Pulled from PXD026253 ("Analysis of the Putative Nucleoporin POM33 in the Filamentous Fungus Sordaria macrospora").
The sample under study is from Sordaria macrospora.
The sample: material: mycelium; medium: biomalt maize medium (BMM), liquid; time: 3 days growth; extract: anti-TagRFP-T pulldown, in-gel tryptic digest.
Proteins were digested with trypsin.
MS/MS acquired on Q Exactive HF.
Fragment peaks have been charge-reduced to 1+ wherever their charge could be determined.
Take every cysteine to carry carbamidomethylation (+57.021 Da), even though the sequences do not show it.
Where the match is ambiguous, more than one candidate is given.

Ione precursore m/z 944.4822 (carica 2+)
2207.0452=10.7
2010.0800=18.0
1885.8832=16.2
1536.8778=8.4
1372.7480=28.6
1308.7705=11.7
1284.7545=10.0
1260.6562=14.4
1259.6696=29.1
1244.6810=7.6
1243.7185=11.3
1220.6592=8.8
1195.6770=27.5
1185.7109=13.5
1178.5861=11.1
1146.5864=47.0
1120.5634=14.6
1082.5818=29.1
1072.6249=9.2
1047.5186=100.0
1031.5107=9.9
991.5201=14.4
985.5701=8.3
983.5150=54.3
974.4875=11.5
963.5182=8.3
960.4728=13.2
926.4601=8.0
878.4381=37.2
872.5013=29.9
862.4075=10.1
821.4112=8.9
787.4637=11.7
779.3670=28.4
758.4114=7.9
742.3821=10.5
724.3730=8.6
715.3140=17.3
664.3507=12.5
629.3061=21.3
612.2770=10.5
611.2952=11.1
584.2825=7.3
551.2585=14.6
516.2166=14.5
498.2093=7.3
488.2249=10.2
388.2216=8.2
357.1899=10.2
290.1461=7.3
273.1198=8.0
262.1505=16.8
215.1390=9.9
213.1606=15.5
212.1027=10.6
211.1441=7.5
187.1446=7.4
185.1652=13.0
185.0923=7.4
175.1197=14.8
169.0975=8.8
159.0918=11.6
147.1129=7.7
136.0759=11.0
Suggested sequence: SGQGWLIVPDLELSM(ox)AR, 90%
Formula: C83H134N22O26S | Backbone bonds with an ion: 6 of 16 | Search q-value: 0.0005 | Neutral mass: 1886.950 Da | Stretches of unproven order: S1-Q3, G4-W5, P9-A16
Matched peaks:
2207.0452=10.7 "none"
2010.0800=18.0 "none"
1885.8832=16.2 "none"
1536.8778=8.4 "none"
1372.7480=28.6 "y12"
1308.7705=11.7 "none"
1284.7545=10.0 "none"
1260.6562=14.4 "none"
1259.6696=29.1 "y11"
1244.6810=7.6 "none"
1243.7185=11.3 "none"
1220.6592=8.8 "none"
1195.6770=27.5 "y11-CH4SO"
1185.7109=13.5 "none"
1178.5861=11.1 "none"
1146.5864=47.0 "y10"
1120.5634=14.6 "none"
1082.5818=29.1 "y10-CH4SO"
1072.6249=9.2 "none"
1047.5186=100.0 "y9"
1031.5107=9.9 "none"
991.5201=14.4 "none"
985.5701=8.3 "none"
983.5150=54.3 "y9-CH4SO"
974.4875=11.5 "none"
963.5182=8.3 "none"
960.4728=13.2 "none"
926.4601=8.0 "none"
878.4381=37.2 "none"
872.5013=29.9 "none"
862.4075=10.1 "none"
821.4112=8.9 "none"
787.4637=11.7 "none"
779.3670=28.4 "none"
758.4114=7.9 "none"
742.3821=10.5 "b7"
724.3730=8.6 "b7-H2O"
715.3140=17.3 "none"
664.3507=12.5 "none"
629.3061=21.3 "b6"
612.2770=10.5 "b6-NH3"
611.2952=11.1 "b6-H2O"
584.2825=7.3 "none"
551.2585=14.6 "none"
516.2166=14.5 "b5"
498.2093=7.3 "b5-H2O"
488.2249=10.2 "a5"
388.2216=8.2 "none"
357.1899=10.2 "internal-GWL"
290.1461=7.3 "none"
273.1198=8.0 "b3"
262.1505=16.8 "none"
215.1390=9.9 "none"
213.1606=15.5 "none"
212.1027=10.6 "none"
211.1441=7.5 "none"
187.1446=7.4 "none"
185.1652=13.0 "none"
185.0923=7.4 "none"
175.1197=14.8 "y1"
169.0975=8.8 "none"
159.0918=11.6 "Imm-W"
147.1129=7.7 "none"
136.0759=11.0 "none"